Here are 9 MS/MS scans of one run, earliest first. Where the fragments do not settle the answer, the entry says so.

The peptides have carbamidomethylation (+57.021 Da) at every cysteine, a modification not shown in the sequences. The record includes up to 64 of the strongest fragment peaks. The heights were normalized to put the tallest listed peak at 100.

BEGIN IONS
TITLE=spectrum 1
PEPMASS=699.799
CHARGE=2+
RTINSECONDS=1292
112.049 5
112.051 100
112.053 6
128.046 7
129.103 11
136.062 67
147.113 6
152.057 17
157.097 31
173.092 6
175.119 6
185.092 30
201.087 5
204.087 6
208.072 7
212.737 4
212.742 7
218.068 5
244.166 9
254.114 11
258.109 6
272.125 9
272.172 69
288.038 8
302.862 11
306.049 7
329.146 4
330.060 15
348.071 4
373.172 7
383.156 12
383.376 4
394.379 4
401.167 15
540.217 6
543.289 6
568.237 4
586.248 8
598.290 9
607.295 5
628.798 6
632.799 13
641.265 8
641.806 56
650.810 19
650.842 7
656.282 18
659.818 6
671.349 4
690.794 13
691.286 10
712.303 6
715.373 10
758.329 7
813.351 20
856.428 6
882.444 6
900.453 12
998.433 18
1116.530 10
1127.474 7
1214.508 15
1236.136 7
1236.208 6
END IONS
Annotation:
272.172 y2
157.097 a2
185.092 b2
813.351 y7
650.810 precursor-98(2+)
998.433 y9
656.282 y12(2+)
1214.508 y11
401.167 b4
690.794 precursor-18(2+)
383.156 b4-18
900.453 y9-98
254.114 b3-18
715.373 y7-98
691.286 precursor-17(2+)
1116.530 y11-98
272.125 b3
586.248 b6
641.265 y5
373.172 a4
1127.474 y10
758.329 b8
712.303 y6
540.217 y4
173.092 internal TA
175.119 y1
543.289 y5-98
607.295 y12-98(2+)
568.237 b6-18
Call: SPSEGQTATTS[Phospho]PR
Estimated probability: 0.95
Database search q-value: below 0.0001

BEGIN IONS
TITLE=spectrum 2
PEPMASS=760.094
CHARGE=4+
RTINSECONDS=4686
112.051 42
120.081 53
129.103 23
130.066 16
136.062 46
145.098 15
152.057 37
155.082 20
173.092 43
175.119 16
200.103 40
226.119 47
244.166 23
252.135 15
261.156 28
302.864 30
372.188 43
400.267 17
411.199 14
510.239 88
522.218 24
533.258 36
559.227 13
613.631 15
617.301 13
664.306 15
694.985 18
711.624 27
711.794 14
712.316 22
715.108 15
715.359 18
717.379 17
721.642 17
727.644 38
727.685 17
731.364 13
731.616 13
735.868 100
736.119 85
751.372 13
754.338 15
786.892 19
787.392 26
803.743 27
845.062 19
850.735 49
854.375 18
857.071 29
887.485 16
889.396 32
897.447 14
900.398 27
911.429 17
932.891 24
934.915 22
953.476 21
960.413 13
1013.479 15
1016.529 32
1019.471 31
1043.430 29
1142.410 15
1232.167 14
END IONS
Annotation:
226.119 b3-18
372.188 b4
173.092 b2
1016.529 y9
889.396 y24(3+)
787.392 y14(2+) isotope
244.166 y2
129.103 y1-18
155.082 b2-18
786.892 y14(2+)
717.379 y6
887.485 y8
145.098 a2
751.372 y13(2+)
Call: ATAQPPTETGES[Phospho]SQAEENIEAVDETKPK
Estimated probability: 0.35
Lower-ranked matches: ATAQPPTETGESS[Phospho]QAEENIEAVDETKPK (0.25); ATAQPPTET[Phospho]GESSQAEENIEAVDETKPK (0.15); ATAQPPT[Phospho]ETGESSQAEENIEAVDETKPK (0.15)
The peaks do not settle the modification site.

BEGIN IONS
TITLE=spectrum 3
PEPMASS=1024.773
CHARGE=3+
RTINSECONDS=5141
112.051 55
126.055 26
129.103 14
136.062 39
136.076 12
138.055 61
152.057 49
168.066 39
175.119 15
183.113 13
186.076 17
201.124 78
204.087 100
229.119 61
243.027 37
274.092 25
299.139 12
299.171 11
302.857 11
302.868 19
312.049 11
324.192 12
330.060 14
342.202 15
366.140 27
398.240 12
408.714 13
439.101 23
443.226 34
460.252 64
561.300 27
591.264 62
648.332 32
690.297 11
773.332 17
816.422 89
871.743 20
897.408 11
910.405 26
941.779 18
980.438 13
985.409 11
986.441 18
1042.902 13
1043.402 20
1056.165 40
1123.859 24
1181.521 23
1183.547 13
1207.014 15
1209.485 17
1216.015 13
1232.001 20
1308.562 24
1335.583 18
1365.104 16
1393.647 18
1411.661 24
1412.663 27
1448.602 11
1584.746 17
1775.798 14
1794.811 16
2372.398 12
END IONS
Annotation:
816.422 y8
201.124 a2
460.252 y4
591.264 y11(2+)
229.119 b2
443.226 y4-17
648.332 y6
561.300 y5
1412.663 b14 isotope
1411.661 b14
1181.521 y11
1043.402 y20(2+) isotope
1393.647 b14-18
1209.485 y23(2+)
175.119 y1
342.202 b3
1042.902 y20(2+)
408.714 y8(2+)
136.076 imm Y
398.240 internal VLGQ
324.192 b3-18
690.297 y13-98(2+)
299.171 internal LGQ
897.408 b18-98(2+)
Call: EVLGQQGYIGHGGDPSS[Phospho]EPTS[Phospho]PASTPSTR
Estimated probability: 0.65
Lower-ranked matches: EVLGQQGYIGHGGDPS[Phospho]SEPTS[Phospho]PASTPSTR (0.10); EVLGQQGYIGHGGDPSS[Phospho]EPT[Phospho]SPASTPSTR (0.10)
The peaks do not settle the modification site.

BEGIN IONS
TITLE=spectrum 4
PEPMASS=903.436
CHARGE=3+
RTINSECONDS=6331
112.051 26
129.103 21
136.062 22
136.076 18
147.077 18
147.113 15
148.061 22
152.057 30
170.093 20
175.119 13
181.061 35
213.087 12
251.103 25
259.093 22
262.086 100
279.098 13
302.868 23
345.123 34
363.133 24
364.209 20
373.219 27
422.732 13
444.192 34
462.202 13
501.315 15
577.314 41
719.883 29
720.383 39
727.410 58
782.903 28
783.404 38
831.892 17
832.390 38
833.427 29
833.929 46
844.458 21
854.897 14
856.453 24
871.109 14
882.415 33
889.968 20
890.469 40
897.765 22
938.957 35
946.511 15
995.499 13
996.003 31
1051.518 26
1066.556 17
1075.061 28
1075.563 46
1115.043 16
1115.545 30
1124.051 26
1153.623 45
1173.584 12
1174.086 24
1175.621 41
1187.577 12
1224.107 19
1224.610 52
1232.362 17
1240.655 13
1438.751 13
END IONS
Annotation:
262.086 b2
727.410 y6
1224.610 y22(2+) isotope
833.929 y16-98(2+) isotope
1075.563 y20-98(2+) isotope
1153.623 y10
577.314 y10(2+)
890.469 y17-98(2+) isotope
720.383 y13(2+) isotope
783.404 y15-98(2+) isotope
832.390 b7
938.957 y17(2+)
345.123 b3-18
444.192 b4-18
882.415 y16(2+)
996.003 y18(2+) isotope
1115.545 y20-17(2+)
833.427 y16-98(2+)
719.883 y13(2+)
782.903 y15-98(2+)
1075.061 y20-98(2+)
373.219 y3
1124.051 y20(2+)
1174.086 y21(2+) isotope
856.453 y7
363.133 b3
897.765 precursor-17(3+)
889.968 y17-98(2+)
364.209 y6(2+)
1224.107 y22(2+)
831.892 y15(2+)
1115.043 y20-18(2+)
946.511 y18-98(2+)
501.315 y4
995.499 y18(2+)
1438.751 y13
1240.655 y11
462.202 b4
175.119 y1
1173.584 y21(2+)
Call: NM[Oxidation]TVEQLLTGS[Phospho]PTSPTVEPEKPTR
Estimated probability: 0.99
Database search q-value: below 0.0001

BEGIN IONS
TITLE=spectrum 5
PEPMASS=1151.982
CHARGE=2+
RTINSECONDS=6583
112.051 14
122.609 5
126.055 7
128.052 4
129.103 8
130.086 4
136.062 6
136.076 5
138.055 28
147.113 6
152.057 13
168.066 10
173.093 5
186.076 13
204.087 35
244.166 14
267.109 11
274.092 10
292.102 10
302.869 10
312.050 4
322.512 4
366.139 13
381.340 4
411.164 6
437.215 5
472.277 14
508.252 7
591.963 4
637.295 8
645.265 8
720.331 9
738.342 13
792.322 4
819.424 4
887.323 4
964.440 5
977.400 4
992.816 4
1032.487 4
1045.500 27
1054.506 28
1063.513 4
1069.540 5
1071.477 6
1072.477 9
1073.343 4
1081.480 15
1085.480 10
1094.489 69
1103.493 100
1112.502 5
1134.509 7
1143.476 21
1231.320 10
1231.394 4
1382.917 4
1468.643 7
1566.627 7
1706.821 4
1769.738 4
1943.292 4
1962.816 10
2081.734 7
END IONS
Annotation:
1143.476 precursor-17(2+)
244.166 y2
738.342 b7
267.109 b2
1962.816 y17-17
720.331 b7-18
637.295 b6
645.265 y5
129.103 y1-18
508.252 b5
1134.509 b11-98
147.113 y1
411.164 y3
1071.477 y9
964.440 b9
437.215 b4
130.086 y1-17
Call: HEGLAETPETS[Phospho]PESLSFS[Phospho]PK
Estimated probability: 0.80
Lower-ranked matches: HEGLAETPET[Phospho]SPESLSFS[Phospho]PK (0.15)
The peaks do not settle the modification site.

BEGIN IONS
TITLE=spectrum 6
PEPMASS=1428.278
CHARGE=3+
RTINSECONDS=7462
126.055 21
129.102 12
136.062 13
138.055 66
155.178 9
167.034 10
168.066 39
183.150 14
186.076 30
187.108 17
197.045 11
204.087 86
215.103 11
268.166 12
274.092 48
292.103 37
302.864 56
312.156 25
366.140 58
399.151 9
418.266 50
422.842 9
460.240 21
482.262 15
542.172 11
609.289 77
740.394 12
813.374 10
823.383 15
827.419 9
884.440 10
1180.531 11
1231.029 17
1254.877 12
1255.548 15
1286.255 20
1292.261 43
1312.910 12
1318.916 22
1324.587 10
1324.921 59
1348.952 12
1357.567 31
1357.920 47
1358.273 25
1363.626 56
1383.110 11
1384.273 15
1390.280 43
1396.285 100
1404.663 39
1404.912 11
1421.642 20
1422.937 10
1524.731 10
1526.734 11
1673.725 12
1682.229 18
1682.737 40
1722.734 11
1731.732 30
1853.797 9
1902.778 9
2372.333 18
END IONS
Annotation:
418.266 y4
312.156 b3
1421.642 b13
187.108 a2
823.383 b8
482.262 b5
129.102 y1-18
215.103 b2
1524.731 y14
813.374 y7
Call: DVPLGPEDPKEEDGSFDY[Phospho]SDEDNKPLQGSQTS[Phospho]LDGTIK
Estimated probability: 0.15
Lower-ranked matches: DVPLGPEDPKEEDGSFDYSDEDNKPLQGS[Phospho]QTS[Phospho]LDGTIK (0.15); DVPLGPEDPKEEDGS[Phospho]FDYSDEDNKPLQGSQTS[Phospho]LDGTIK (0.05); DVPLGPEDPKEEDGSFDYSDEDNKPLQGSQT[Phospho]S[Phospho]LDGTIK (0.05)
The peaks do not settle the modification site.

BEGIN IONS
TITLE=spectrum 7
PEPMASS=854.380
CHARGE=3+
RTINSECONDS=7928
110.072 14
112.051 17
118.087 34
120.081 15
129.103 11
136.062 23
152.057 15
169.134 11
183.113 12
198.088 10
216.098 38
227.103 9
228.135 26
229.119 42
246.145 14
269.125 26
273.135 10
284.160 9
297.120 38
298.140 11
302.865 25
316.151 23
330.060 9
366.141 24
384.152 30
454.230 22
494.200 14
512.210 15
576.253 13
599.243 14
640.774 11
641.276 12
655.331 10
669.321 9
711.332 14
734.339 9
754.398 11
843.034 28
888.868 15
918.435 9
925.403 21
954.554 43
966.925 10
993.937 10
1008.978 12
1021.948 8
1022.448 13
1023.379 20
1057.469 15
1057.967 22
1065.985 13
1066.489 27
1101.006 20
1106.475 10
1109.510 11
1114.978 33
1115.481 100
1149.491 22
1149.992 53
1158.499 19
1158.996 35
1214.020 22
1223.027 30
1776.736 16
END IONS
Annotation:
1149.992 b22-17(2+)
229.119 y2-17
297.120 b4
216.098 internal SQ
1158.996 b22(2+) isotope
118.087 y1
1114.978 b21(2+)
384.152 b5
1066.489 b21-98(2+) isotope
269.125 a4
228.135 y2-18
366.141 b5-18
316.151 y3-17
1057.967 b20(2+) isotope
1149.491 b22-18(2+)
1214.020 b23-17(2+)
454.230 internal PLGAD
925.403 b10-98
1023.379 b10
1158.499 b22(2+)
512.210 b6
120.081 imm F
1057.469 b20(2+)
599.243 b7
494.200 b6-18
110.072 imm H
246.145 y2
1065.985 b21-98(2+)
1022.448 b11-98
641.276 b13-98(2+) isotope
640.774 b13-98(2+)
1109.510 b22-98(2+)
198.088 a3
1106.475 b21-17(2+)
227.103 internal PE
1021.948 b19(2+)
Call: [Gln->pyro-Glu]-QGGASQSDKT[Phospho]PEELFHPLGADSQV
Estimated probability: 0.80
Lower-ranked matches: [Gln->pyro-Glu]-QGGASQS[Phospho]DKTPEELFHPLGADSQV (0.15)
The peaks do not settle the modification site.

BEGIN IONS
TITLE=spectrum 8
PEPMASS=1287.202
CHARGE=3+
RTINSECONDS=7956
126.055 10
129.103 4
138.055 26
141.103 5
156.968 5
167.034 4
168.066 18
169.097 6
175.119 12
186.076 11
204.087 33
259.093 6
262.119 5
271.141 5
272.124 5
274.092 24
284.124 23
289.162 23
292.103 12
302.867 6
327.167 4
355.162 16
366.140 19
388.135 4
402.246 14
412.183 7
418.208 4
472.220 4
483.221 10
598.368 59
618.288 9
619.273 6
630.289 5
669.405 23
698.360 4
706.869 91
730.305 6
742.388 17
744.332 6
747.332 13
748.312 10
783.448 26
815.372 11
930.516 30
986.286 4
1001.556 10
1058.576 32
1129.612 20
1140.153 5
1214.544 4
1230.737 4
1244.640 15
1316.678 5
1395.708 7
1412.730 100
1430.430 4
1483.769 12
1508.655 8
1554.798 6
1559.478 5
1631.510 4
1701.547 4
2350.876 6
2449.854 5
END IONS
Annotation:
1412.730 y14
706.869 y14(2+)
598.368 y5
1058.576 y10
930.516 y8
783.448 y7
669.405 y6
289.162 y2
284.124 internal PAD
1129.612 y11
742.388 y15(2+)
355.162 internal APAD
1244.640 y12
402.246 y3
747.332 b7
1483.769 y15
175.119 y1
483.221 internal PADAGA
1001.556 y9
618.288 b6
1395.708 y14-17
412.183 internal PADAG
169.097 internal AP
259.093 internal EE
1554.798 y16
730.305 b7-17
272.124 internal EAA
271.141 b3
262.119 internal NF
141.103 internal AP-28
129.103 a2
418.208 b4
472.220 b5-17
388.135 internal EEE
698.360 y14-17(2+)
Call: GVNFAEEPM[Oxidation]QS[Phospho]DSEDGEEEEAAPADAGAFNAPVINR
Estimated probability: 0.55
Lower-ranked matches: GVNFAEEPM[Oxidation]QSDS[Phospho]EDGEEEEAAPADAGAFNAPVINR (0.45)
The peaks do not settle the modification site.

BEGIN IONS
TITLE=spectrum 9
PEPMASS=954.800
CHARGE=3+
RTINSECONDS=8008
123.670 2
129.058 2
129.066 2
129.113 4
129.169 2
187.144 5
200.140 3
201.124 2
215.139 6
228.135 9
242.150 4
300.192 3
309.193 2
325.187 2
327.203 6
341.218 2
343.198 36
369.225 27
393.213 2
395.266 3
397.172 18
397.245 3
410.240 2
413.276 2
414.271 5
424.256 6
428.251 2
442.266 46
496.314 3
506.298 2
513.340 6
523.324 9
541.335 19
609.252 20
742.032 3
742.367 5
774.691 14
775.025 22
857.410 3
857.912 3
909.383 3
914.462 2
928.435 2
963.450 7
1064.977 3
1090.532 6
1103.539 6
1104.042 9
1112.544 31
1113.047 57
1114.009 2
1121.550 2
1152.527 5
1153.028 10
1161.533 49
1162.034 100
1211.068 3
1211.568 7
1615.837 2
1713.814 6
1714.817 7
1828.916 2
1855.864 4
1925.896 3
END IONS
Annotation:
1162.034 y22(2+) isotope
1113.047 y22-98(2+) isotope
1161.533 y22(2+)
442.266 b4
343.198 b3
1112.544 y22-98(2+)
369.225 y3
609.252 internal PPSDPD
541.335 b5
397.172 internal PPSD
1153.028 y22-17(2+)
523.324 b5-18
228.135 internal QV
1211.568 y23(2+) isotope
963.450 y18(2+)
1714.817 y16 isotope
513.340 a5
327.203 internal QVV
215.139 b2
424.256 b4-18
1713.814 y16
187.144 a2
1152.527 y22-18(2+)
414.271 a4
242.150 internal LQ
129.113 imm R
200.140 internal QV-28
857.912 y16(2+) isotope
395.266 internal PLLA
1211.068 y23(2+)
857.410 y16(2+)
1925.896 y18
909.383 y9
914.462 y18-98(2+)
1615.837 y16-98
341.218 internal LQV
325.187 b3-18
Call: TLQVVPPSDPDPLLASWHGGTGTS[Phospho]PPR
Estimated probability: 0.75
Lower-ranked matches: TLQVVPPSDPDPLLASWHGGTGT[Phospho]SPPR (0.10); TLQVVPPSDPDPLLASWHGGT[Phospho]GTSPPR (0.05)
The peaks do not settle the modification site.

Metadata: Taxonomy: Homo sapiens. Experimental condition: material: brain tissue, entorhinal cortex; clinical group: Alzheimer's disease (Braak stage III-IV); extract: Fe(III)-IMAC phosphopeptide enrichment. Digestion enzyme: trypsin. The measurements used Q Exactive HF as the mass spectrometer and HCD for fragmentation.